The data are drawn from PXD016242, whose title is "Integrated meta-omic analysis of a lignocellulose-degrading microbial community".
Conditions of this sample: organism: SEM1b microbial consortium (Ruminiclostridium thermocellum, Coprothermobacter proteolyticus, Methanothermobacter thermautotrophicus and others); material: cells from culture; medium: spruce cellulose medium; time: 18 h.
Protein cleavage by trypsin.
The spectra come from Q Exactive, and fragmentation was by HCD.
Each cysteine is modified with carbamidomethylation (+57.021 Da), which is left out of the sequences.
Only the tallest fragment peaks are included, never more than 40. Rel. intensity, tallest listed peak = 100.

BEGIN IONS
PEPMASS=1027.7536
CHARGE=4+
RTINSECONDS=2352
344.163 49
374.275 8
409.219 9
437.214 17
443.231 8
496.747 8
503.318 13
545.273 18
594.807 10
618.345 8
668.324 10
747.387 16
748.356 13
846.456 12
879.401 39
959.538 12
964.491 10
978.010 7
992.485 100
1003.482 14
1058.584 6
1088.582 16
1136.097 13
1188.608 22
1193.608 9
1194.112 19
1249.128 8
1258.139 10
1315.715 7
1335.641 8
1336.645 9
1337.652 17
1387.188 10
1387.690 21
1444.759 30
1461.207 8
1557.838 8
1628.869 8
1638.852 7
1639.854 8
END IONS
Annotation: 374.275 (y3 +KVK) | 503.318 (y4 +E) | 618.345 (y5 +D) | 747.387 (y6 +E) | 846.456 (y7 +V) | 959.538 (y8 +L) | 1088.582 (y9 +E) | 1315.715 (y11 +NI) | 1444.759 (y12 +E) | 1557.838 (y13 +I) | 1628.869 (y14 +A) | 1136.097 (y20++) | 1193.608 (y21++ +D) | 1337.652 (y23++ +CQ) | 1387.188 (y24++ +V) | 437.214 (b4) | 748.356 (b7 +PDV) | 879.401 (b8 +M) | 992.485 (b9 +L) | 496.747 (b9++) | 545.273 (b10++ +P) | 1188.608 (b11 +V) | 594.807 (b11++) | 1335.641 (b12 +M[+15.9949]) | 668.324 (b12++) | 1249.128 (y22-NH3++) | 409.219 (a4) | 964.491 (a9) | 344.163 (int(PVM[+15.9949])) | 443.231 (int(PVM[+15.9949]V)) | 1194.112 (y21++ 13C) | 1336.645 (b12 13C) | 1387.690 (y24++ 13C)
Top hit: IGEHPDVMLPVM[+15.9949]VCQDGFITSHAIENIELVEDEKVK (0.99)
Mods: oxidation on M12; Mass error: -3.6 ppm; Intensity explained: 91%; Bonds covered: 21 of 35; Measured neutral mass: 4106.985 Da